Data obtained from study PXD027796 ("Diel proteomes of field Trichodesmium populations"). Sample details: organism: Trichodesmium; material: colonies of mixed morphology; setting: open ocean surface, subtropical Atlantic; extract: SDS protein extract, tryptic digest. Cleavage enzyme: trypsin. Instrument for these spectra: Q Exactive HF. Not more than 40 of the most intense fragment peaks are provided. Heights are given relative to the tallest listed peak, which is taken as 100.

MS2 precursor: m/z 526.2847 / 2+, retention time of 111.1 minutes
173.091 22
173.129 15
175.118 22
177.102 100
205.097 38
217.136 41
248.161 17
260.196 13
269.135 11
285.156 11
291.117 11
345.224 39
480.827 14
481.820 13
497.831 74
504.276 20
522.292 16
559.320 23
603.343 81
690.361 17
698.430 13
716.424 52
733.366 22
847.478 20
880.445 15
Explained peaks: 173.091 = int AT, 177.102 = a(2), 205.097 = b(2), 248.161 = y(2), 285.156 = int VNA, 504.276 = y(5), 603.343 = y(6), 716.424 = y(7), 733.366 = b(7), 847.478 = y(8)
Leading candidate: GFMIVNAATK (0.99)
PTMs: none; Elemental formula: C47H78N12O13S; Calculated monoisotopic mass: 1050.5532 Da; Intensity explained: 53%; Measured neutral mass: 1050.555 Da